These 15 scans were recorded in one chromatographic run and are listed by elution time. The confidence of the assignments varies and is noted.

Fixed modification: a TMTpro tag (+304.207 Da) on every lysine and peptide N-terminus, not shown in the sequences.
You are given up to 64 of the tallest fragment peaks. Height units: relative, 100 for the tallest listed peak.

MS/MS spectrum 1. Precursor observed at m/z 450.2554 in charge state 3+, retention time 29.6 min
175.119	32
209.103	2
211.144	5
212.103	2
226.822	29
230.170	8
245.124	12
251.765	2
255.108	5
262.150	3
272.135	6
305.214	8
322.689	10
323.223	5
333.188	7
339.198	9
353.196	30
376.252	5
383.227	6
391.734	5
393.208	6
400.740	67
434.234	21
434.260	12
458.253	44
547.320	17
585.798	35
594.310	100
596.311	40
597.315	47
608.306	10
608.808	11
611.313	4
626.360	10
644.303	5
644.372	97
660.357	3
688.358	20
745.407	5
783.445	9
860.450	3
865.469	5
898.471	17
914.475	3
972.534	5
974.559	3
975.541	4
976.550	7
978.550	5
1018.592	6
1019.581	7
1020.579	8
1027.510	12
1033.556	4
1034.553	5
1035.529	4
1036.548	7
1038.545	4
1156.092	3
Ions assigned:
y1 +R	175.119
y2 +S	262.150
y3 +A	333.188
y4 +T	434.234
y5 +L	547.320
y6 +P	644.372
y6^2	322.689
y7^2 +R	400.740
y8^2 +D	458.253
b1 +E	434.260
b3^2 +DR	353.196
y2-NH3	245.124
y6-H2O	626.360
y7-NH3	783.445
y7-H2O^2	391.734
y8-NH3	898.471
b3-NH3	688.358
b4-NH3^2	393.208
internal PL	211.144
internal DR	272.135
internal PLTA	383.227
tag ion	305.214
Possible identities:
1. EDRPLTASR (high)
Modifications: only the fixed ones; Calculated mass: 1347.7431 Da; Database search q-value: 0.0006

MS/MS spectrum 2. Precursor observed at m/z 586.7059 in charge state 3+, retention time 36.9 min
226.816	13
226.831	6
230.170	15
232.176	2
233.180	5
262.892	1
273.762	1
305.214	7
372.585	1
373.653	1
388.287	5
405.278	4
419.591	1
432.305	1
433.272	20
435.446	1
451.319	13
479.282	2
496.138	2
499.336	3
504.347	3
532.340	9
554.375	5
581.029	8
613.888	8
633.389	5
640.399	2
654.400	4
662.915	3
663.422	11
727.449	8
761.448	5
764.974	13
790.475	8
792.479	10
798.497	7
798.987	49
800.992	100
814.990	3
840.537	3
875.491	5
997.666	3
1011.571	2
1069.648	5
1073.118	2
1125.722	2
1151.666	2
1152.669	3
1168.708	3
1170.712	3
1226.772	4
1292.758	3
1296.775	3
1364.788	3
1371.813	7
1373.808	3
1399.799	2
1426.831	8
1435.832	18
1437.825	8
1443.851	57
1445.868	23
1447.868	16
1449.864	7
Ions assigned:
y1 +K	451.319
y3 +NK	997.666
y3^2	499.336
y4 +Q	1125.722
y5 +T	1226.772
y5^2	613.888
y6^2 +V	663.422
b1 +Q	433.272
b2 +V	532.340
b3 +T	633.389
b4 +Q	761.448
b5 +N	875.491
b6^2 +K	654.400
a1	405.278
a2	504.347
prec-NH3^3	581.029
tag ion	305.214
Possible identities:
1. QVTQNKK (high)
Modifications: only the fixed ones; Calculated mass: 1757.0981 Da; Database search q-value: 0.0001

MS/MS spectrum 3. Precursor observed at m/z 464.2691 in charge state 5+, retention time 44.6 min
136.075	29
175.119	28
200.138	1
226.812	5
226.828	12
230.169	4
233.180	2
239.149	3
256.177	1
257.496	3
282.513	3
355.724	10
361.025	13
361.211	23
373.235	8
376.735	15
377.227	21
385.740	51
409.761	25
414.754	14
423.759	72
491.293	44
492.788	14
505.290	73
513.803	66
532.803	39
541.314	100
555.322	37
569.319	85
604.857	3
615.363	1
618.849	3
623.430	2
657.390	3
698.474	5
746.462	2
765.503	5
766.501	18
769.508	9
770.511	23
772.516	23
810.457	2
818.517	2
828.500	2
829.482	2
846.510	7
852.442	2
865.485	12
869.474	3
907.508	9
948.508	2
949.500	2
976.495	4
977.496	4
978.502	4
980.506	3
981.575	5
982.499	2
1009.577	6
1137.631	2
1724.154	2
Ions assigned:
y1 +R	175.119
y6^2	385.740
y6^3	257.496
y8^2 +VD	492.788
y9^2 +P	541.314
y9^3	361.211
b5^2	373.235
b6 +T	846.510
b6^2	423.759
b7 +Y	1009.577
b7^2	505.290
b8 +Q	1137.631
b8^2	569.319
b9^2 +V	618.849
y6-H2O^2	376.735
y6-NH3^2	377.227
y9-NH3^2	532.803
b6-H2O	828.500
b6-NH3	829.482
b6-H2O^2	414.754
a6	818.517
a7	981.575
internal VR	256.177
imm(Y)	136.075
Possible identities:
1. RVGGATYQVPVDVRPSRR (fairly high)
Modifications: only the fixed ones; Calculated mass: 2316.3099 Da; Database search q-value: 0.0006

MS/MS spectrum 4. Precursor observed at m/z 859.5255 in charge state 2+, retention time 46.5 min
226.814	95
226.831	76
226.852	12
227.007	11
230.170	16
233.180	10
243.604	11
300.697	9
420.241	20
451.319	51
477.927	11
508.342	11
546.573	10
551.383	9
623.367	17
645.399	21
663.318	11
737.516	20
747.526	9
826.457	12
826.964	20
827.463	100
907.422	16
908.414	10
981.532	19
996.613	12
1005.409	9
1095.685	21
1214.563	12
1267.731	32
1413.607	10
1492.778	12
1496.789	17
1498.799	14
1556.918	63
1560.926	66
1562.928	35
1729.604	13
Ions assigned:
y1 +K	451.319
y3 +GD	623.367
y6 +MQV	981.532
b1 +K	737.516
b3 +MQ	996.613
b4 +V	1095.685
b6 +GD	1267.731
Possible identities:
1. KMQVGDK (medium)

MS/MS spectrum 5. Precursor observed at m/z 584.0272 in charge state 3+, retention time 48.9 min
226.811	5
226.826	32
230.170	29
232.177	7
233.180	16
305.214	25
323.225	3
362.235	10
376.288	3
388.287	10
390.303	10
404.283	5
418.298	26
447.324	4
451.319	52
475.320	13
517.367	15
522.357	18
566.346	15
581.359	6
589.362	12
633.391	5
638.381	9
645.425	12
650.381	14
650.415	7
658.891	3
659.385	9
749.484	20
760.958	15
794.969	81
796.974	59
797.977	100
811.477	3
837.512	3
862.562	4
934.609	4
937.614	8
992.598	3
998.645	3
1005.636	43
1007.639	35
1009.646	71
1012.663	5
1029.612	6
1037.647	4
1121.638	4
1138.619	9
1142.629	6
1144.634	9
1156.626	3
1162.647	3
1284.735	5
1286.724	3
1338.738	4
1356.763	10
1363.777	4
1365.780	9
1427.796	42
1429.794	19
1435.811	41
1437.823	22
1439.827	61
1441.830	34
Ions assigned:
y1 +K	451.319
y2 +D	566.346
y3 +K	998.645
y4^2 +Y	581.359
y5^2 +N	638.381
b1 +G	362.235
b2 +L	475.320
b3 +N	589.362
b6^2 +YKD	650.381
a2	447.324
tag ion	305.214
Possible identities:
1. GLNYKDK (fairly high)
Modifications: only the fixed ones; Calculated mass: 1749.0607 Da; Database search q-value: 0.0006

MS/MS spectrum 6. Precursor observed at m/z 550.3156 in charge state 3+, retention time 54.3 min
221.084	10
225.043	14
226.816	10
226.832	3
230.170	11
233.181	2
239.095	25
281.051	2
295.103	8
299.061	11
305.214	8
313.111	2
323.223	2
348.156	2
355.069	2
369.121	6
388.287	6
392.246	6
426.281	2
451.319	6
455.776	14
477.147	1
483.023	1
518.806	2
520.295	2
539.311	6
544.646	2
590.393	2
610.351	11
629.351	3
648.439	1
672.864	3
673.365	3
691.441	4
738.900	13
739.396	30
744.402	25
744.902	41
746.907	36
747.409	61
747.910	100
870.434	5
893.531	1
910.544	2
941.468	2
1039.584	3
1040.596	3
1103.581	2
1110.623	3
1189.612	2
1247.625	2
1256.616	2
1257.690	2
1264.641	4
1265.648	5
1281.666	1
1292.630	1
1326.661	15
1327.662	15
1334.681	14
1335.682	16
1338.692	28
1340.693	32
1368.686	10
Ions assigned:
y5	910.544
y5^2	455.776
y6 +E	1039.584
y6^2	520.295
y7 +A	1110.623
y8 +F	1257.690
y8^2	629.351
b1 +S	392.246
b2 +F	539.311
b3 +A	610.351
b4 +E	739.396
b5 +M	870.434
b6 +A	941.468
y2-NH3	590.393
y3-NH3	691.441
tag ion	305.214
y6 iso1	1040.596
Possible identities:
1. SFAEMATKR (fairly high)
Modifications: only the fixed ones; Calculated mass: 1647.9264 Da; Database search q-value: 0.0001

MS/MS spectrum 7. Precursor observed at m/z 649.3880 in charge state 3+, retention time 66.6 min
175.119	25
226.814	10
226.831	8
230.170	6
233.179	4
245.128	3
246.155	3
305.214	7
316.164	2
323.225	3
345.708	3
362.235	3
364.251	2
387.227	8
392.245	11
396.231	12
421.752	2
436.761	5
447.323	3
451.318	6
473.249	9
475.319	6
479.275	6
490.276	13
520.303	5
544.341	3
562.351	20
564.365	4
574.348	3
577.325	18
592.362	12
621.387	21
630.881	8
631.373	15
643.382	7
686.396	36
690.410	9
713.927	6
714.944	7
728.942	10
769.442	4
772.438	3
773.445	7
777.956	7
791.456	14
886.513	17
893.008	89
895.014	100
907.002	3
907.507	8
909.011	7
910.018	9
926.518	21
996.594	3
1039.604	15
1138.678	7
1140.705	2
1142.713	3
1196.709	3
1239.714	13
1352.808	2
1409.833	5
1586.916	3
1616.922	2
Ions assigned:
y1 +R	175.119
y2 +A	246.155
y4 +PF	490.276
y6 +PV	686.396
y7^2 +R	421.752
y13^2	713.927
y14^2 +Q	777.956
b1 +S	392.245
b2 +Q	520.303
b3 +G	577.325
b4 +I	690.410
b5 +T	791.456
b9^2	630.881
b11^2 +PV	728.942
b14^2 +PFA	886.513
y4-NH3	473.249
y8-NH3	926.518
y9-NH3	1039.604
y10-NH3	1138.678
y11-NH3	1239.714
y12-NH3	1352.808
y13-NH3	1409.833
y14-NH3^2	769.442
b5-H2O	773.445
a1	364.251
prec-H2O^3	643.382
internal PF	245.128
internal PFA	316.164
tag ion	305.214
Possible identities:
1. SQGITVITRPVPFAR (high)
Modifications: only the fixed ones; Calculated mass: 1945.1434 Da; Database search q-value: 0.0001

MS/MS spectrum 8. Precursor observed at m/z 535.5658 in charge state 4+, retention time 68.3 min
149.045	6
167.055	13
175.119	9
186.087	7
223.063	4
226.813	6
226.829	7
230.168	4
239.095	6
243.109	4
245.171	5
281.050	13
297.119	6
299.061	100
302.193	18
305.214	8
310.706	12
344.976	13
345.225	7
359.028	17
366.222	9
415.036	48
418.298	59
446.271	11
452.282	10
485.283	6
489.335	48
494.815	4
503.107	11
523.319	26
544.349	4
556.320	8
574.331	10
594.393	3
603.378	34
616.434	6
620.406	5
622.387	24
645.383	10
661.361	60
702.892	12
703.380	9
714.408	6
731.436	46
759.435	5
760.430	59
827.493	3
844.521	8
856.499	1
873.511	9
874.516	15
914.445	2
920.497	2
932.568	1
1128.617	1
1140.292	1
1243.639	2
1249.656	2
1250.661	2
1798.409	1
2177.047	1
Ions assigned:
y1 +R	175.119
y4 +PNV	485.283
y5 +A	556.320
y6^2 +K	494.815
y7^2 +V	544.349
y9^2 +SD	645.383
y10^2 +D	702.892
y11^2 +I	759.435
b1 +F	452.282
b2 +A	523.319
b3 +V	622.387
a3	594.393
tag ion	305.214
Possible identities:
1. FAVIDSDVKAPNVR (fairly high)
Modifications: only the fixed ones; Calculated mass: 2138.2345 Da; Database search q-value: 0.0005

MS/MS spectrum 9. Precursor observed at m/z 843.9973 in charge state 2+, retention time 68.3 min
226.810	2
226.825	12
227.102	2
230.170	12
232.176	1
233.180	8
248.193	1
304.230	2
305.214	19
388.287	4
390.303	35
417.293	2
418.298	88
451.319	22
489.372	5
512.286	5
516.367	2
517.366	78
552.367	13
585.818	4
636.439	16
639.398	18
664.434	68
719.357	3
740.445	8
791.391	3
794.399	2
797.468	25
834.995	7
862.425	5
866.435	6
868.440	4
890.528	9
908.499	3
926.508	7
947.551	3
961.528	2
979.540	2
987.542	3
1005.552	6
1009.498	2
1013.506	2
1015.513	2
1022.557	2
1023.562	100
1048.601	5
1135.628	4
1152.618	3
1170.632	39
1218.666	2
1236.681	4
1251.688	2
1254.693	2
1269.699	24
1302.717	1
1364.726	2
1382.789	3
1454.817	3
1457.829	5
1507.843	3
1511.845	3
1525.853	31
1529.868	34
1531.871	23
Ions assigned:
y1 +K	451.319
y2 +T	552.367
y3 +S	639.398
y4 +T	740.445
y5 +G	797.468
y6 +E	926.508
y7 +P	1023.562
y7^2	512.286
y8 +F	1170.632
y8^2	585.818
y9 +V	1269.699
b1 +I	418.298
b2 +V	517.366
b3 +F	664.434
b5 +PE	890.528
b6 +G	947.551
b7 +T	1048.601
b8 +S	1135.628
b9 +T	1236.681
y6-H2O	908.499
y7-H2O	1005.552
y8-H2O	1152.618
y9-H2O	1251.688
b9-H2O	1218.666
a1	390.303
a2	489.372
a3	636.439
prec-H2O^2	834.995
internal PE	227.102
tag ion	305.214
Possible identities:
1. IVFPEGTSTK (high)
Modifications: only the fixed ones; Calculated mass: 1685.9849 Da; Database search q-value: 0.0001

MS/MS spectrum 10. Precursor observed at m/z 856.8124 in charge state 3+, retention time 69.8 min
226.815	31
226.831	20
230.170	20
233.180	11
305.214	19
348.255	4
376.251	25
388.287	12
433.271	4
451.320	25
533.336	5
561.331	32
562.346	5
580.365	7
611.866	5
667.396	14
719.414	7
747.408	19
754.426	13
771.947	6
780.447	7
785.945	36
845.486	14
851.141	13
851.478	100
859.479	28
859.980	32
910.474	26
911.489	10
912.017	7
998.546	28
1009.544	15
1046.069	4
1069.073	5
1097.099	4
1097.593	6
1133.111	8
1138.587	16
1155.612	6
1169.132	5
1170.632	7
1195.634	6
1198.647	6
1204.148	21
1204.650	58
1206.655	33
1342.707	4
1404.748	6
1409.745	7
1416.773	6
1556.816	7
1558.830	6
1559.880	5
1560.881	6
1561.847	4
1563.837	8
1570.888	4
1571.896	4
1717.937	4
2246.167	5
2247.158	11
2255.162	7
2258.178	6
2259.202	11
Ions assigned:
y1 +K	451.320
y2 +E	580.365
y3 +S	667.396
y4 +S	754.426
y5 +P	851.478
y6 +F	998.546
y8 +EK	1559.880
y8^2	780.447
y13^2	1097.099
b1 +A	376.251
b2 +G	433.271
b3 +Q	561.331
b4 +W	747.408
b5 +Y	910.474
b6 +V	1009.544
b7 +E	1138.587
b8 +K	1570.888
b8^2	785.945
b9 +F	1717.937
b9^2	859.479
y2-H2O	562.346
y8-NH3^2	771.947
a1	348.255
a3	533.336
a4	719.414
prec-NH3^3	851.141
tag ion	305.214
b9^2 iso1	859.980
y13^2 iso1	1097.593
y8 iso1	1560.881
b8 iso1	1571.896
Possible identities:
1. AGQWYVEKFPSSEK (high)
Modifications: only the fixed ones; Calculated mass: 2567.4206 Da; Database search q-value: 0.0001

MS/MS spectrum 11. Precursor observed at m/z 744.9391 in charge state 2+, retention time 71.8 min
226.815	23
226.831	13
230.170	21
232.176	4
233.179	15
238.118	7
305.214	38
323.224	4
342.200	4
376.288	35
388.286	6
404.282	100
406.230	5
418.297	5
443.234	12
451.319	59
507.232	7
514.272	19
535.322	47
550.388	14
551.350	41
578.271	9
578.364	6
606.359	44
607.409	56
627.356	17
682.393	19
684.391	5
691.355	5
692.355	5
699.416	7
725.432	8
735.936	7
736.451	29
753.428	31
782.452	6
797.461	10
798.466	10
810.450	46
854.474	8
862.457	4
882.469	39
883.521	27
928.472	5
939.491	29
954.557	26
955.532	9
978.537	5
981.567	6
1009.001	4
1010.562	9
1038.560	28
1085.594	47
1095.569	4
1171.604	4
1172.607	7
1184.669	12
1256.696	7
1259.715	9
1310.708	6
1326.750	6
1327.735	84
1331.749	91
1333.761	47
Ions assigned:
y1 +K	451.319
y2 +V	550.388
y3 +G	607.409
y4 +E	736.451
y5 +F	883.521
y6 +A	954.557
y7 +M	1085.594
b1 +V	404.282
b2 +M	535.322
b3 +A	606.359
b4 +F	753.428
b5 +E	882.469
b6 +G	939.491
b7 +V	1038.560
a1	376.288
a3	578.364
a4	725.432
a5	854.474
a7	1010.562
prec-H2O^2	735.936
tag ion	305.214
Possible identities:
1. VMAFEGVK (high)
Modifications: only the fixed ones; Calculated mass: 1487.8667 Da; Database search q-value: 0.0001

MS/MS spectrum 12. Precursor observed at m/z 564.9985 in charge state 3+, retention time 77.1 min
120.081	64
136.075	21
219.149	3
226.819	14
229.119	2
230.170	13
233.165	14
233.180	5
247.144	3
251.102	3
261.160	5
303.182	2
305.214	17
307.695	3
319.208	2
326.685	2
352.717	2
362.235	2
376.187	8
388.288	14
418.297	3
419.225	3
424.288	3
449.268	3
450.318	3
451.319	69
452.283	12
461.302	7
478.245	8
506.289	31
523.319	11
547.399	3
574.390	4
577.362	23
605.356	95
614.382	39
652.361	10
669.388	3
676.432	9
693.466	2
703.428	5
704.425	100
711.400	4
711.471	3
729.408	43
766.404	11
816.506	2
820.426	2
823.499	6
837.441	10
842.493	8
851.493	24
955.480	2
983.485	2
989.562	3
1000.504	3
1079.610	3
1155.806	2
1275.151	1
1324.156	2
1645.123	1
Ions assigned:
y1 +K	451.319
y2 +Y	614.382
y2^2	307.695
y3 +D	729.408
y4 +L	842.493
y5 +F	989.562
b1 +G	362.235
b2 +S	449.268
b3 +G	506.289
b4 +V	605.356
b5 +V	704.425
b6 +F	851.493
b8 +LD	1079.610
y3-H2O	711.400
a4	577.362
a5	676.432
a6	823.499
internal VF-CO	219.149
internal LD	229.119
internal FL-CO	233.165
internal VF	247.144
internal FL	261.160
internal FLD	376.187
imm(F)	120.081
imm(Y)	136.075
tag ion	305.214
Possible identities:
1. GSGVVFLDYK (high)
Modifications: only the fixed ones; Calculated mass: 1691.9744 Da; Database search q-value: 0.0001

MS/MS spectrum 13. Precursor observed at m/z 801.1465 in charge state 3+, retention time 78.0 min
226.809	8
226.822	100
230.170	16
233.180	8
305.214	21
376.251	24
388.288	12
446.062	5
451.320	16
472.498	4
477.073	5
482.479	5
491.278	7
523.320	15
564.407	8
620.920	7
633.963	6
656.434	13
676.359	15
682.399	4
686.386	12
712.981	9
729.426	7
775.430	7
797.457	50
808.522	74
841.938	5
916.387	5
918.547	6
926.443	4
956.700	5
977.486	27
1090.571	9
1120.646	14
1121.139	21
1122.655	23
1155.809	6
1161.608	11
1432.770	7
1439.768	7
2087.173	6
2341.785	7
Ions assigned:
y1 +K	451.320
y2 +L	564.407
y4 +PF	808.522
y5^2 +K	620.920
y6^2 +A	656.434
y7^2 +L	712.981
b2 +GE	491.278
b4 +AN	676.359
b5 +V	775.430
b7 +SD	977.486
b8 +L	1090.571
b9 +A	1161.608
b10^2 +K	797.457
tag ion	305.214
Possible identities:
1. GEANVSDLAKPFLK (high)
Modifications: only the fixed ones; Calculated mass: 2400.4198 Da; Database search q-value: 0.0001

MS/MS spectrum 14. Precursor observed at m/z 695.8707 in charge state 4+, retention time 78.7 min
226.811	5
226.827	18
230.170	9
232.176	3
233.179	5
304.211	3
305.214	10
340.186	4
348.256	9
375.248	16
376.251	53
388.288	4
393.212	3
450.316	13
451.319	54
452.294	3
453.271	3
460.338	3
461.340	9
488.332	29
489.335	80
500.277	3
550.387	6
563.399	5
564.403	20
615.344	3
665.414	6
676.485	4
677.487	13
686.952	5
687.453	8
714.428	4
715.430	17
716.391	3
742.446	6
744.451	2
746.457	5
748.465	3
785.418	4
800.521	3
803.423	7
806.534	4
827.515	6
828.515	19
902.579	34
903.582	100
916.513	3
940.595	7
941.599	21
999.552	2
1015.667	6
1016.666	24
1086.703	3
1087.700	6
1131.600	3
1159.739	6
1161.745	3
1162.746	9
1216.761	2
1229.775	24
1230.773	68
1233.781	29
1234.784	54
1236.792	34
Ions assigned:
y1 +K	451.319
y2 +V	550.387
y3 +D	665.414
b2 +YF	615.344
b3 +T	716.391
b4 +S	803.423
b5 +L	916.513
b7 +TN	1131.600
b4-H2O	785.418
b6-H2O	999.552
tag ion	305.214
Possible identities:
1. YFTSLTNLPASTAGGNSEDVK (fairly high)
Modifications: only the fixed ones; Calculated mass: 2779.4525 Da; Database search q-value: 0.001
Probable co-eluting peptide: ALPELLK (2+), giving b2 489.335, y2 564.403, y3 677.487, b4 715.430, y4 806.534, b5 828.515, y5 903.582, b6 941.599, y6 1016.666

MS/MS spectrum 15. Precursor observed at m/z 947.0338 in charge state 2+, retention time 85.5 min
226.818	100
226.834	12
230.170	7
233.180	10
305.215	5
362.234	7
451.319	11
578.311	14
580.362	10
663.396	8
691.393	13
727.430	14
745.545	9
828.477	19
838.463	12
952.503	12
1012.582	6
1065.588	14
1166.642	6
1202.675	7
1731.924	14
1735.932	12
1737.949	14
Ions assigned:
y1 +K	451.319
y2 +E	580.362
y3 +F	727.430
y4 +T	828.477
y7 +FNI	1202.675
b1 +G	362.234
b3 +ES	578.311
b4 +I	691.393
b5 +F	838.463
b6 +N	952.503
b7 +I	1065.588
b8 +T	1166.642
a4	663.396
tag ion	305.215
Possible identities:
1. GESIFNITFEK (high)
Modifications: only the fixed ones; Calculated mass: 1892.0541 Da; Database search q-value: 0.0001

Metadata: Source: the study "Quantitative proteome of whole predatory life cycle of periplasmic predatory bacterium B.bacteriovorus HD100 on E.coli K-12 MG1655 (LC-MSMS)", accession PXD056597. Organism of origin: Bdellovibrio bacteriovorus HD100. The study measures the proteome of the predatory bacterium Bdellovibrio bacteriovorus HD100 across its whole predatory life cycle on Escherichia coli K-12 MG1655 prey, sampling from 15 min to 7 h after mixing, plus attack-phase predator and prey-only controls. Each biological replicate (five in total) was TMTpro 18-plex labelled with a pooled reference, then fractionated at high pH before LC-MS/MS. The sample: strain: HD100 and K-12 MG1655; material: cell pellet; genotype: wild type; medium: Ca/HEPES buffer. The peptides result from digestion with trypsin. Instrument = Orbitrap Fusion Lumos.